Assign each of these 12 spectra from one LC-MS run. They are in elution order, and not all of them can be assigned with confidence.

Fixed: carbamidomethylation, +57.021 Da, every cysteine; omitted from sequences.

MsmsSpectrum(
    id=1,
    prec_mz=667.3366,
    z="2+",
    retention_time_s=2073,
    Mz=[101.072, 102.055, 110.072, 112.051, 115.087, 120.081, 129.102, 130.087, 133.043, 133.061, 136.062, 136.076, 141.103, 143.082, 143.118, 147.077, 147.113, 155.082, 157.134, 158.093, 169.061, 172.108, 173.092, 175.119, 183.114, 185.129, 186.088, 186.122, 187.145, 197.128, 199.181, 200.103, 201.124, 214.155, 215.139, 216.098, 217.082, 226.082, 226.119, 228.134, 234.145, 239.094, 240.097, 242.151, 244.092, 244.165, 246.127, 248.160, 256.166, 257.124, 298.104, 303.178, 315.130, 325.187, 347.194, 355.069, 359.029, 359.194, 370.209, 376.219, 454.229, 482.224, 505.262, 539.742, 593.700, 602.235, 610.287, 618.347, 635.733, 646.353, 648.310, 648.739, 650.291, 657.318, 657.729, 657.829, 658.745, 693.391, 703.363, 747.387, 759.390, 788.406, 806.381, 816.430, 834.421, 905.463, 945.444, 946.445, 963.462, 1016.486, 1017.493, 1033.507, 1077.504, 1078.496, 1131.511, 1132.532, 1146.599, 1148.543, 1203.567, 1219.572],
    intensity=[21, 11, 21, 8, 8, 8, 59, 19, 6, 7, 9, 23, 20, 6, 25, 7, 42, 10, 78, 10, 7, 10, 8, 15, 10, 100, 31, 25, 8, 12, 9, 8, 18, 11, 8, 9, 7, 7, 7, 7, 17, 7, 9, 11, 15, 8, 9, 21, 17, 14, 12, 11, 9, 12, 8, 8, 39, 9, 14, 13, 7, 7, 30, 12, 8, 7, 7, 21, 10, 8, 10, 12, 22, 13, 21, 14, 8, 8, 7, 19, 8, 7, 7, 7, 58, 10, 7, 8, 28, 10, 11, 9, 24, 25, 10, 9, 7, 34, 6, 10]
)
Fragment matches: 147.113 = y1 +K; 248.160 = y2 +T; 376.219 = y3 +Q; 505.262 = y4 +E; 618.347 = y5 +I; 747.387 = y6 +E; 834.421 = y7 +S; 963.462 = y8 +E; 1077.504 = y9 +N; 1148.543 = y10 +A; 1219.572 = y11 +A; 610.287 = y11(2+); 185.129 = b2 +LA; 256.166 = b3 +A; 370.209 = b4 +N; 129.102 = y1-H2O; 130.087 = y1-NH3; 359.194 = y3-NH3; 945.444 = y8-H2O; 946.445 = y8-NH3; 1131.511 = y10-NH3; 482.224 = b5-NH3; 157.134 = a2; 657.829 = precursor-H2O(2+); 257.124 = AAN internal; 315.130 = ANE internal; 101.072 = immonium Q; 102.055 = immonium E
Best candidate: LAANESEIEQTK picked at isotope +1 [high]

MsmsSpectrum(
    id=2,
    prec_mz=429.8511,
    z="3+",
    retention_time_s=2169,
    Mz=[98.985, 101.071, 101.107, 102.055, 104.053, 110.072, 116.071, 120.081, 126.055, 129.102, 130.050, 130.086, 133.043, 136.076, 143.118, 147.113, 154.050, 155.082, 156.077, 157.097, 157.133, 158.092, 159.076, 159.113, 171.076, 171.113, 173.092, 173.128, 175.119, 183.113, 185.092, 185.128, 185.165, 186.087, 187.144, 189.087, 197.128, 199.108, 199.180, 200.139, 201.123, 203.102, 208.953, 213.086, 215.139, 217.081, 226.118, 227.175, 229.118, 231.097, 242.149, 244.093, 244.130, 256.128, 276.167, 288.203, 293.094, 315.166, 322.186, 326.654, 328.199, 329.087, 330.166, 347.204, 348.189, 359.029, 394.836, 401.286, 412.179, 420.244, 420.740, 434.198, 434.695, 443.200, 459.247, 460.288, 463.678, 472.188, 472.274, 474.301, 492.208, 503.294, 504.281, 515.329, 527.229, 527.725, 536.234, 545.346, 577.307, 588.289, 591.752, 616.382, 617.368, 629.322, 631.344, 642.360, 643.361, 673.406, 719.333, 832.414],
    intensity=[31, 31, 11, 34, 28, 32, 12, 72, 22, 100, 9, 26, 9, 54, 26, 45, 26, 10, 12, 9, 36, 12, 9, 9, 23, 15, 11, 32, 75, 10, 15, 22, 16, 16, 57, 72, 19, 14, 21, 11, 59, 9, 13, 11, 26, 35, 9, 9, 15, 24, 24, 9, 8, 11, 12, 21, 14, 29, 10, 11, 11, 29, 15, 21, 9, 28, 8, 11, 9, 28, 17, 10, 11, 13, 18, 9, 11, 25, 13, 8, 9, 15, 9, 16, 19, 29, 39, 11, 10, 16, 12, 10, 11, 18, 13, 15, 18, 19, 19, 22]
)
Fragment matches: 147.113 = y1 +K; 348.189 = y3 +SN; 443.200 = y8(2+); 536.234 = y10(2+) +AD; 217.081 = b2 +SE; 129.102 = y1-H2O; 130.086 = y1-NH3; 244.130 = y2-NH3; 434.198 = y8-H2O(2+); 434.695 = y8-NH3(2+); 492.208 = y9-NH3(2+); 527.229 = y10-H2O(2+); 527.725 = y10-NH3(2+); 591.752 = y11-H2O(2+); 189.087 = a2; 101.107 = immonium K; 102.055 = immonium E
Best candidate: SEADTDLGISNK plus a calcium ion in place of two protons (+37.947 Da), site not determined [very low]

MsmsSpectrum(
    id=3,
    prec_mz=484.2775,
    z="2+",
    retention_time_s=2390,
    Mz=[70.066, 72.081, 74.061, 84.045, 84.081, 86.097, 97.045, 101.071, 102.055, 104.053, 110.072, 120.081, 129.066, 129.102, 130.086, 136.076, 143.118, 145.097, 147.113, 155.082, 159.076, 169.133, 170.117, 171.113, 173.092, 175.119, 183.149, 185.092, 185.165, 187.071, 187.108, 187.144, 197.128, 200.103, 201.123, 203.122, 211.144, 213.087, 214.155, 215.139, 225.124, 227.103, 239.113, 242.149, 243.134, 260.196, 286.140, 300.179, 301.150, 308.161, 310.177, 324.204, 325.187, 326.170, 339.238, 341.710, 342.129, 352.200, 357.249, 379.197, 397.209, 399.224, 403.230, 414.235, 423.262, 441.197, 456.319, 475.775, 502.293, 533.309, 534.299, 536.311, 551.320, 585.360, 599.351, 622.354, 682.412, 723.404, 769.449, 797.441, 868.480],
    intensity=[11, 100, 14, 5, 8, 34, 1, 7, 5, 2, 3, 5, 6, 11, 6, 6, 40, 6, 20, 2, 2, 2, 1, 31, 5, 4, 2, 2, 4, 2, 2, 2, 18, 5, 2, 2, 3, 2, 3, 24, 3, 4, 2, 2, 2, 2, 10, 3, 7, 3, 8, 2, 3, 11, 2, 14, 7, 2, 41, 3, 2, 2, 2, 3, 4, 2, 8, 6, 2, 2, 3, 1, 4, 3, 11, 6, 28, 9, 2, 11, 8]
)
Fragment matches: 147.113 = y1 +K; 260.196 = y2 +L; 357.249 = y3 +P; 456.319 = y4 +V; 585.360 = y5 +E; 682.412 = y6 +P; 341.710 = y6(2+); 797.441 = y7 +D; 399.224 = y7(2+); 868.480 = y8 +A; 171.113 = b2 +VA; 286.140 = b3 +D; 129.102 = y1-H2O; 130.086 = y1-NH3; 339.238 = y3-H2O; 143.118 = a2; 159.076 = AD-CO internal; 169.133 = VP-CO internal; 183.149 = PL-CO internal; 185.092 = DP-CO internal; 187.071 = AD internal; 197.128 = VP internal; 211.144 = PL internal; 213.087 = DP internal; 227.103 = PE internal; 308.161 = PEV-H2O internal; 326.170 = PEV internal; 342.129 = DPE internal; 441.197 = DPEV internal; 536.311 = PEVPL internal; 70.066 = immonium P; 72.081 = immonium V; 84.045 = immonium E-H2O; 84.081 = immonium K-NH3; 86.097 = immonium L/I; 102.055 = immonium E
Best candidate: VADPEVPLK [high]

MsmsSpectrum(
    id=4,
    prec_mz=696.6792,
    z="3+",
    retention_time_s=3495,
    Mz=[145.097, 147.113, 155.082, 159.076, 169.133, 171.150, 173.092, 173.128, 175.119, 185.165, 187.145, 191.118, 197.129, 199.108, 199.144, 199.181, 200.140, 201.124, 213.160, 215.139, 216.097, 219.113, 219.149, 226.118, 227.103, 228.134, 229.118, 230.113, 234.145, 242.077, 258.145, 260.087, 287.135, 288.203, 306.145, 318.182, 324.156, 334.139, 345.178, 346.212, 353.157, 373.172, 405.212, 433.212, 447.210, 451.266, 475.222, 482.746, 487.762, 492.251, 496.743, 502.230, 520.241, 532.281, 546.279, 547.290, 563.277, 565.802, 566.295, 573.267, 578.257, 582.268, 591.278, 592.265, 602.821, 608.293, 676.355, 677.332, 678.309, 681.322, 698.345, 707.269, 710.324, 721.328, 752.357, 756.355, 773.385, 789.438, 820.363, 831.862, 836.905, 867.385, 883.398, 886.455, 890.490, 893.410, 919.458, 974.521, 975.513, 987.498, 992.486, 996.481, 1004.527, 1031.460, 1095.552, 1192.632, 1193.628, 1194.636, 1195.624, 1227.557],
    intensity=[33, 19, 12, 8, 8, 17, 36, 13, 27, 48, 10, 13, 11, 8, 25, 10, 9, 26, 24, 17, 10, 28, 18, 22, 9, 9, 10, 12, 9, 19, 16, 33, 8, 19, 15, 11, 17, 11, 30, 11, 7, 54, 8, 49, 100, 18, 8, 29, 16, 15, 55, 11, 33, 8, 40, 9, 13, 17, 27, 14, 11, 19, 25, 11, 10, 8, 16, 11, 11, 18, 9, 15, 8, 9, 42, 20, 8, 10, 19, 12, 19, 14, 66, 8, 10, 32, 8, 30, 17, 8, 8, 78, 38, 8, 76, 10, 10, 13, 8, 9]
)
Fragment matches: 175.119 = y1 +R; 451.266 = y3 +IY; 566.295 = y4 +D; 681.322 = y5 +D; 752.357 = y6 +A; 883.398 = y7 +M; 996.481 = y8 +I; 1095.552 = y9 +V; 836.905 = y14(2+); 173.092 = b2 +TA; 287.135 = b3 +N; 756.355 = b7; 893.410 = b8 +H; 447.210 = b8(2+); 992.486 = b9 +V; 496.743 = b9(2+); 546.279 = b10(2+) +V; 602.821 = b11(2+) +I; 155.082 = b2-H2O; 145.097 = a2; 578.257 = PEDHV internal
Best candidate: TANKPEDHVVIMADDIYR picked at isotope +1 [high]

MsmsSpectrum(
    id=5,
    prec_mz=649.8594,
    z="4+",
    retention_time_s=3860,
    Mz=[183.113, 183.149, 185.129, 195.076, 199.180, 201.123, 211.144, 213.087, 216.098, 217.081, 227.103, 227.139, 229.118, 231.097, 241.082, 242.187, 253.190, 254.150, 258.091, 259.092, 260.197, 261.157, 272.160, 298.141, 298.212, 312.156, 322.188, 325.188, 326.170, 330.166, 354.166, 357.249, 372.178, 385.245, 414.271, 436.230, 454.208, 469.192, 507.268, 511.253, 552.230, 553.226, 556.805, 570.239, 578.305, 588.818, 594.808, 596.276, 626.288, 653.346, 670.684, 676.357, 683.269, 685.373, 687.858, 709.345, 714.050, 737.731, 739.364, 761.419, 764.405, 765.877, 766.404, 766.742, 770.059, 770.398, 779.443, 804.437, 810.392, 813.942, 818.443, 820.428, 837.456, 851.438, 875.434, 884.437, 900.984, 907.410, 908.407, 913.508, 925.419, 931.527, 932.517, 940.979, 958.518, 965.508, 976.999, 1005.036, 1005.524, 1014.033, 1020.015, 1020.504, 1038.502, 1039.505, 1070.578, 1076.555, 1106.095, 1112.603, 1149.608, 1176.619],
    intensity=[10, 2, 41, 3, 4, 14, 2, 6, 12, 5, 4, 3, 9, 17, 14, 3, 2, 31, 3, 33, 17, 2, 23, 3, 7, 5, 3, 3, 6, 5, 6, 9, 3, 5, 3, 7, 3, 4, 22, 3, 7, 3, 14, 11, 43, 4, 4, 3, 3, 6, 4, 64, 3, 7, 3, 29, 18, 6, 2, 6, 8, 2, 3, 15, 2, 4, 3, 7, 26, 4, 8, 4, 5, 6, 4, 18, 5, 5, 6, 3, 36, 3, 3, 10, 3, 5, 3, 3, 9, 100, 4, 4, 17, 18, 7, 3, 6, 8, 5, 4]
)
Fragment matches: 260.197 = y2 +IK; 653.346 = y5 +YTE; 1176.619 = y10; 588.818 = y10(2+); 779.443 = y13(2+) +RPK; 900.984 = y15(2+) +NE; 965.508 = y16(2+) +E; 1014.033 = y17(2+) +P; 676.357 = y17(3+); 1070.578 = y18(2+) +L; 714.050 = y18(3+); 1106.095 = y19(2+) +A; 737.731 = y19(3+); 1149.608 = y20(2+) +S; 766.742 = y20(3+); 804.437 = y21(3+) +L; 185.129 = b2 +AI; 298.212 = b3 +L; 385.245 = b4 +S; 242.187 = y2-H2O; 1005.524 = y8-NH3; 1005.036 = y17-H2O(2+); 357.249 = a4; 254.150 = LSA-H2O internal; 272.160 = LSA internal; 626.288 = PENER internal
Best candidate: AILSALPENERPKPGQQIYTEIK picked at isotope +1 [high]

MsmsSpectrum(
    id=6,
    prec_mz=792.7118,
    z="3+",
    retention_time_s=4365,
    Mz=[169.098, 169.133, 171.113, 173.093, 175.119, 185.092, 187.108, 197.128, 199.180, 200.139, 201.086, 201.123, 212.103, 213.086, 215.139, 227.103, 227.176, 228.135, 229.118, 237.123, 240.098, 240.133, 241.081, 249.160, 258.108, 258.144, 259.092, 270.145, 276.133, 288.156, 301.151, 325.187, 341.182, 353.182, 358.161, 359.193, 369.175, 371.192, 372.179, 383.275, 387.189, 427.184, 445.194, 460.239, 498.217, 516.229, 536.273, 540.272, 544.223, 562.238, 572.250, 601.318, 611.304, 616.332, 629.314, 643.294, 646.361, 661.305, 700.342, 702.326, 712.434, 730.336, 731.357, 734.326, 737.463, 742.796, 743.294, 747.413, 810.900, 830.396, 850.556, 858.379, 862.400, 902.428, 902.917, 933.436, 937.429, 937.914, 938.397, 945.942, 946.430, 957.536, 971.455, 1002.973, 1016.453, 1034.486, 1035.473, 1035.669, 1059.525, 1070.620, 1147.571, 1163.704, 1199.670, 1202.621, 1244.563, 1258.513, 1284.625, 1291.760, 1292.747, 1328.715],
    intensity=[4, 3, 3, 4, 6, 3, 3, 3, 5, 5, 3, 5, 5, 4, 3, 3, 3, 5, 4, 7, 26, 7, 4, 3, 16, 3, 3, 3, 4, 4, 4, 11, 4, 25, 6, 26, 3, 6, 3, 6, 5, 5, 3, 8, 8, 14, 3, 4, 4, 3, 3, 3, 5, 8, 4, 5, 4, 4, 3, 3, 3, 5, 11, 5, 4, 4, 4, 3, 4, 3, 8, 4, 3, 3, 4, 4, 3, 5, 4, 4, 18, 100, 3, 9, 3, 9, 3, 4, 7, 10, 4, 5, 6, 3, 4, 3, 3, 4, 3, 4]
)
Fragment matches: 359.193 = y3 +PDK; 460.239 = y4 +T; 616.332 = y6 +GV; 731.357 = y7 +N(+0.98); 862.400 = y8 +M; 933.436 = y9 +A; 1034.486 = y10 +T; 1147.571 = y11 +L; 1284.625 = y12 +H; 902.917 = y16(2+); 946.430 = y17(2+) +S; 1002.973 = y18(2+) +L; 1059.525 = y19(2+) +L; 258.108 = b2 +EQ; 371.192 = b3 +L; 341.182 = y3-H2O; 937.429 = y17-H2O(2+); 937.914 = y17-NH3(2+); 240.098 = b2-H2O; 241.081 = b2-NH3; 353.182 = b3-H2O; 240.133 = GVT-H2O internal; 258.144 = GVT internal
Best candidate: EQLLSNYENHLTAMN(+0.98)GVTPDK picked at isotope +1 [fairly high]

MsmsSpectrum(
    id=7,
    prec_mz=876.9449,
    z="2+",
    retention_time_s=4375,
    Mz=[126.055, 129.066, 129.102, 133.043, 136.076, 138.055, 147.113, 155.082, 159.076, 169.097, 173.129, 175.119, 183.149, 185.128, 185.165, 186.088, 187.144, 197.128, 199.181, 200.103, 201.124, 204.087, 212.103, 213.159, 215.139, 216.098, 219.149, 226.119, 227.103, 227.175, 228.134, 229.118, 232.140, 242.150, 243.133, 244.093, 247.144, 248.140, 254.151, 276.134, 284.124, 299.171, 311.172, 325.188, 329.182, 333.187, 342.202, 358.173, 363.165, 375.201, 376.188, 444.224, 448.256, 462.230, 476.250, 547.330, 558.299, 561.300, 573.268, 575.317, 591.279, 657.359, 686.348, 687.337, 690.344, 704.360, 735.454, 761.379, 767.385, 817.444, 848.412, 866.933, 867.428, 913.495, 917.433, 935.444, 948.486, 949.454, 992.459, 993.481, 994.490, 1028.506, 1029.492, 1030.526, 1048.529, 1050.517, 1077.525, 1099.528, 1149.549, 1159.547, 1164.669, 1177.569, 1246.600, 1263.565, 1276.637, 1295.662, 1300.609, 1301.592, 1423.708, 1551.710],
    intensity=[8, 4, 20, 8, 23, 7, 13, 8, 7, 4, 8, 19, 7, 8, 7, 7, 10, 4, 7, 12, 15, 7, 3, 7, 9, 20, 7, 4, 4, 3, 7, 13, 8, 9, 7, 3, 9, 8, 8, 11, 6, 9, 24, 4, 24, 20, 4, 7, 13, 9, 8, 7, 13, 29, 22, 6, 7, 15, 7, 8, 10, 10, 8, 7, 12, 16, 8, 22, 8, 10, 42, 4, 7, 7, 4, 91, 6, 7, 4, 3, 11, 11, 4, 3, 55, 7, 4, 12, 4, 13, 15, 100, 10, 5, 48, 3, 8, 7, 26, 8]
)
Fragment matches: 175.119 = y1 +R; 232.140 = y2 +G; 333.187 = y3 +T; 462.230 = y4 +E; 561.300 = y5 +V; 690.344 = y6 +E; 761.379 = y7 +A; 848.412 = y8 +S; 935.444 = y9 +S; 1048.529 = y10 +L; 1177.569 = y11 +E; 1276.637 = y12 +V; 1423.708 = y13 +F; 201.124 = b2 +LS; 329.182 = b3 +Q; 476.250 = b4 +F; 575.317 = b5 +V; 704.360 = b6 +E; 817.444 = b7 +L; 444.224 = y4-H2O; 917.433 = y9-H2O; 1030.526 = y10-H2O; 767.385 = y14-H2O(2+); 311.172 = b3-H2O; 686.348 = b6-H2O; 687.337 = b6-NH3; 173.129 = a2; 448.256 = a4; 159.076 = SA internal; 215.139 = EL-CO internal; 216.098 = SQ internal; 219.149 = FV-CO internal; 229.118 = VE internal; 243.133 = EL internal; 247.144 = FV internal; 248.140 = QF-CO internal; 276.134 = QF internal; 342.202 = VEL internal; 363.165 = SQF internal; 375.201 = QFV internal; 376.188 = FVE internal
Best candidate: LSQFVELSSAEVETGR picked at isotope +1 [high]

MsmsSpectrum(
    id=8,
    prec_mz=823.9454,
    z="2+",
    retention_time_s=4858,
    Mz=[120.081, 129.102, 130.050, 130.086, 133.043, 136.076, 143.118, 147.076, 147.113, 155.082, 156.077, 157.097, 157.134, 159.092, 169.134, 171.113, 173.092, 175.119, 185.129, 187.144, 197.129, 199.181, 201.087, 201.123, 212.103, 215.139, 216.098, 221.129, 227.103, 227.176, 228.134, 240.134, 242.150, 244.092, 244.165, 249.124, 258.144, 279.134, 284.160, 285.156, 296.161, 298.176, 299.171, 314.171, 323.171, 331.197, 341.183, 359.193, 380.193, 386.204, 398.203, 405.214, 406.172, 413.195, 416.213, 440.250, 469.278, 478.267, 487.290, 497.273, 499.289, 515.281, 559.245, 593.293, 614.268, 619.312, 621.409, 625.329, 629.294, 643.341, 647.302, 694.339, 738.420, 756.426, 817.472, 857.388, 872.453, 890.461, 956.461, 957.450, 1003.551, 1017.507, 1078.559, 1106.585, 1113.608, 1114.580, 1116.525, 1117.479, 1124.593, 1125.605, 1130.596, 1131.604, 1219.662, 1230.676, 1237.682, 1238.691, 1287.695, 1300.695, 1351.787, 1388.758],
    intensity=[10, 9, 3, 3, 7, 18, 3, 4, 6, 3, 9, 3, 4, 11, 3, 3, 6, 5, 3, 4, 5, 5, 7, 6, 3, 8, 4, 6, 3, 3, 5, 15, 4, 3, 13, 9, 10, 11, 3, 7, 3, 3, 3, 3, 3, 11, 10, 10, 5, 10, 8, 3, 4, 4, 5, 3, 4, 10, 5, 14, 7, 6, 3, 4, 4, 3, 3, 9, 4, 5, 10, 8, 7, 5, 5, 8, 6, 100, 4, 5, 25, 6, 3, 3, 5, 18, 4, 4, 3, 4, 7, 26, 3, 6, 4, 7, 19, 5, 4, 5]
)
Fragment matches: 147.113 = y1 +K; 244.165 = y2 +P; 331.197 = y3 +S; 478.267 = y4 +F; 593.293 = y5 +D; 694.339 = y6 +T; 890.461 = y8 +PV; 1003.551 = y9 +I; 1131.604 = y10 +Q; 1230.676 = y11 +V; 1287.695 = y12 +G; 258.144 = b3 +GSL; 359.193 = b4 +T; 416.213 = b5 +G; 515.281 = b6 +V; 643.341 = b7 +Q; 756.426 = b8 +I; 129.102 = y1-H2O; 130.086 = y1-NH3; 314.171 = y3-NH3; 872.453 = y8-H2O; 1114.580 = y10-NH3; 240.134 = b3-H2O; 341.183 = b4-H2O; 398.203 = b5-H2O; 497.273 = b6-H2O; 625.329 = b7-H2O; 738.420 = b8-H2O; 487.290 = a6; 157.097 = GV internal; 169.134 = PV-CO internal; 187.144 = LT-CO internal; 197.129 = PV internal; 201.123 = SL internal; 215.139 = LT internal; 228.134 = VQ internal; 242.150 = QI internal; 285.156 = GVQ internal; 298.176 = PVT internal; 386.204 = TGVQ internal; 647.302 = PVTDFS internal; 120.081 = immonium F
Best candidate: GSLTGVQIPVTDFSPK picked at isotope +1 [high]

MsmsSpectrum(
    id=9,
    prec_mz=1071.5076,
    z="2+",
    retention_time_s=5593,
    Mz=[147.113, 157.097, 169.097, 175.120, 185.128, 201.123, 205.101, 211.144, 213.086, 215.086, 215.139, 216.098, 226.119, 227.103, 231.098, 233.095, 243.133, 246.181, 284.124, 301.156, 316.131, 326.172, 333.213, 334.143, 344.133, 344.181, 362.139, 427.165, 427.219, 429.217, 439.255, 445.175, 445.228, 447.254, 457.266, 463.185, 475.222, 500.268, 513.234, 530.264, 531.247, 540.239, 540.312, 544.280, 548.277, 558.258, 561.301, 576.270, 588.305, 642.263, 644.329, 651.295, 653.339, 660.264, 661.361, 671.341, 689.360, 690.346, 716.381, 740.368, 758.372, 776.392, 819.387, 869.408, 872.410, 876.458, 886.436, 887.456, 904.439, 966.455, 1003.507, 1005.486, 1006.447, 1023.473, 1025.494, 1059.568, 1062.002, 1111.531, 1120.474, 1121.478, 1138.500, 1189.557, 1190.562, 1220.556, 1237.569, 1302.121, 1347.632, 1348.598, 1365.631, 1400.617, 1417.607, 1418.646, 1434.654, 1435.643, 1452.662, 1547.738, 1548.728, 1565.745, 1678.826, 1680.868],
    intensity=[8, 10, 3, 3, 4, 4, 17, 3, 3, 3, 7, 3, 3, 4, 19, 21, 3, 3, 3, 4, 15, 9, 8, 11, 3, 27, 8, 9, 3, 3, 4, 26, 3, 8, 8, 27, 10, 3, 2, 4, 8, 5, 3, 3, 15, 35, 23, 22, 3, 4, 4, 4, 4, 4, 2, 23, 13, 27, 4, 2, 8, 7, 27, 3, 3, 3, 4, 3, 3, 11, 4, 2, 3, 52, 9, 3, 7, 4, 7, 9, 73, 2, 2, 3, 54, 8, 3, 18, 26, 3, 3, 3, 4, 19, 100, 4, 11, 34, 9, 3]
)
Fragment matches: 147.113 = y1 +K; 246.181 = y2 +V; 333.213 = y3 +S; 447.254 = y4 +N; 561.301 = y5 +N; 690.346 = y6 +E; 819.387 = y7 +E; 966.455 = y8 +F; 1023.473 = y9 +G; 1138.500 = y10 +D; 1237.569 = y11 +V; 1365.631 = y12 +Q; 1452.662 = y13 +S; 1565.745 = y14 +L; 1678.826 = y15 +L; 233.095 = b2 +TM; 334.143 = b3 +T; 463.185 = b4 +E; 576.270 = b5 +L; 689.360 = b6 +L; 776.392 = b7 +S; 904.439 = b8 +Q; 1003.507 = b9 +V; 544.280 = y5-NH3; 1006.447 = y9-NH3; 1121.478 = y10-NH3; 1220.556 = y11-NH3; 1347.632 = y12-H2O; 1348.598 = y12-NH3; 1435.643 = y13-NH3; 1547.738 = y14-H2O; 1548.728 = y14-NH3; 215.086 = b2-H2O; 316.131 = b3-H2O; 445.175 = b4-H2O; 558.258 = b5-H2O; 671.341 = b6-H2O; 758.372 = b7-H2O; 886.436 = b8-H2O; 1434.654 = b13-NH3; 205.101 = a2; 548.277 = a5; 661.361 = a6; 1062.002 = precursor-H2O(2+); 201.123 = LS internal; 213.086 = TE-H2O internal; 215.139 = EL-CO internal; 216.098 = SQ internal; 231.098 = TE internal; 243.133 = EL internal; 326.172 = TEL-H2O internal; 344.181 = TEL internal; 362.139 = MTE internal; 457.266 = TELL internal; 475.222 = MTEL internal
Best candidate: TMTELLSQVDGFEENNSVK picked at isotope +1 [high]

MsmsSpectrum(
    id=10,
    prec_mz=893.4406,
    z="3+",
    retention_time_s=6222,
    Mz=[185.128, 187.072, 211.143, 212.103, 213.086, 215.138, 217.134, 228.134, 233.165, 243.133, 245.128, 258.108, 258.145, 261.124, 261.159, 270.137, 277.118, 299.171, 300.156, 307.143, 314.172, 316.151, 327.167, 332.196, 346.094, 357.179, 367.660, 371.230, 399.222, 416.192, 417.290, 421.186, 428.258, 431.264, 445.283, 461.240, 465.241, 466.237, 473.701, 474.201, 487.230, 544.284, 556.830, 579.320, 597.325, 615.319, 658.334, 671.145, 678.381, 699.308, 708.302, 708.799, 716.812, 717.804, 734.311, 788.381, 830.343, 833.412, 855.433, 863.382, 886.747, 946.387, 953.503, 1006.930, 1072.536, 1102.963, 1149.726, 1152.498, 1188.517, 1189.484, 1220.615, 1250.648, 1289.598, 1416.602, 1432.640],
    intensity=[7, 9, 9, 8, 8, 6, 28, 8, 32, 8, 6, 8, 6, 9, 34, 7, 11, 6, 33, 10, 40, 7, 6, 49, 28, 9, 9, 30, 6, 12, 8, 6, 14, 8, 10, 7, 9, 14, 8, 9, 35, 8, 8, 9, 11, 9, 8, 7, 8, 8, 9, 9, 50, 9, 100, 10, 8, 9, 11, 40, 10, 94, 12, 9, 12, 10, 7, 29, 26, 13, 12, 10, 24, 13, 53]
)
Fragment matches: 307.143 = y2 +CK; 421.186 = y3 +N; 734.311 = y6 +PSE; 367.660 = y6(2+); 946.387 = y8 +PD; 473.701 = y8(2+); 716.812 = y13(2+); 261.159 = b2 +FI; 332.196 = b3 +A; 445.283 = b4 +L; 708.302 = y13-NH3(2+); 233.165 = a2; 299.171 = IQG internal; 316.151 = DSI internal; 371.230 = ALVS internal; 416.192 = PFGN internal; 487.230 = PFGNA internal; 474.201 = y8(2+) isotope; 708.799 = y13-NH3(2+) isotope
Best candidate: FIALVSDSIQGLPFGNAPDPSENCK picked at isotope +2 [fairly high]

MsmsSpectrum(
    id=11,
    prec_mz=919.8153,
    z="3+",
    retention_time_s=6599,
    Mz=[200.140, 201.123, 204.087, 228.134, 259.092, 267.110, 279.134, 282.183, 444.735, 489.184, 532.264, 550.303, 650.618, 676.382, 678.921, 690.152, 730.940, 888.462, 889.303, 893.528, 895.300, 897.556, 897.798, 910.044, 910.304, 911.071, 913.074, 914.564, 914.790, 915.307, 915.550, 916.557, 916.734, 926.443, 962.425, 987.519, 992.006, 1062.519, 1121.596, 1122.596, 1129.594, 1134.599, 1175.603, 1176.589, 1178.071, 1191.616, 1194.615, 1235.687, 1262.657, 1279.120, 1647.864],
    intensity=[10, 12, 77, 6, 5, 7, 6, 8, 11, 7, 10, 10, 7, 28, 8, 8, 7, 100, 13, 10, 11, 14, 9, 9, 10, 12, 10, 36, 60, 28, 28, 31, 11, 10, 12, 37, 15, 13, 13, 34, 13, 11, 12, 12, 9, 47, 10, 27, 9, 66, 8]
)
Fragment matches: 888.462 = y8; 444.735 = y8(2+); 987.519 = y9 +V; 1134.599 = y10 +F; 1191.616 = y11 +G; 1262.657 = y12 +A; 267.110 = b2 +EH; 550.303 = b5 +VAI; 1062.519 = b10-H2O; 532.264 = b10-NH3(2+); 1175.603 = b11-H2O; 1176.589 = b11-NH3
Best candidate: EHVAISDQISILTSAGFVPLSMDAVR picked at isotope +1 [fairly high]

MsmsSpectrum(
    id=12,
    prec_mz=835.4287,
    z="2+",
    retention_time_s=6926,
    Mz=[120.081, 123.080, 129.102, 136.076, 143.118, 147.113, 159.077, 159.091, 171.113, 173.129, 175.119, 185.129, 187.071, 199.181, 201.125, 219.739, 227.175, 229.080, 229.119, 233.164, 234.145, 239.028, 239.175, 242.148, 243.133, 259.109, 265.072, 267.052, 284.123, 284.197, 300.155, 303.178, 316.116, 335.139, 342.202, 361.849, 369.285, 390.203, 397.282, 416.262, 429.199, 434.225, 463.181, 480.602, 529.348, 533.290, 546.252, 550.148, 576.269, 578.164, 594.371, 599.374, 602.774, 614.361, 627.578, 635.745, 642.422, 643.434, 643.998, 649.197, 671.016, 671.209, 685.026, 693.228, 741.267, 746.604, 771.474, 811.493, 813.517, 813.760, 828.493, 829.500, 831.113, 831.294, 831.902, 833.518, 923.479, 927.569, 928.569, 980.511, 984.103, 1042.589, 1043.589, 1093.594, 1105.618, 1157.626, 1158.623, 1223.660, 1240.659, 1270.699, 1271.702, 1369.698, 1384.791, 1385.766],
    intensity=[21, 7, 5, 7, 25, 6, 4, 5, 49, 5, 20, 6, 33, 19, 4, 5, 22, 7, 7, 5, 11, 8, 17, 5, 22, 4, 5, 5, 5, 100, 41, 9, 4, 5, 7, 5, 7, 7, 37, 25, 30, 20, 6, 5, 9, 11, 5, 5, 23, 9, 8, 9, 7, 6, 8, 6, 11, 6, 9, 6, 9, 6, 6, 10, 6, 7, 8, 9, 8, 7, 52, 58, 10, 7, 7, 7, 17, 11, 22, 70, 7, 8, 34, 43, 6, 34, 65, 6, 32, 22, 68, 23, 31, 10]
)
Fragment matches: 147.113 = y1 +K; 234.145 = y2 +S; 434.225 = y4 +EA; 533.290 = y5 +V; 923.479 = y8 +NYL; 980.511 = y9 +G; 1093.594 = y10 +I; 1240.659 = y11 +F; 1369.698 = y12 +E; 187.071 = b2 +DA; 300.155 = b3 +I; 429.199 = b4 +E; 576.269 = b5 +F; 129.102 = y1-H2O; 159.077 = a2; 342.202 = LVE internal; 390.203 = IEF internal; 120.081 = immonium F; 136.076 = immonium Y
Best candidate: DAIEFIGNYLVEASK picked at isotope +1 [high]

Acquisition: Taxon: Giardia lamblia ATCC 50803. Conditions of this sample: material: trophozoite cells; medium: TYI-S-33; strain: WB-C6; genotype: parental, metronidazole sensitive. Digestion of the proteins employed trypsin. These are HCD spectra acquired on Q Exactive Plus.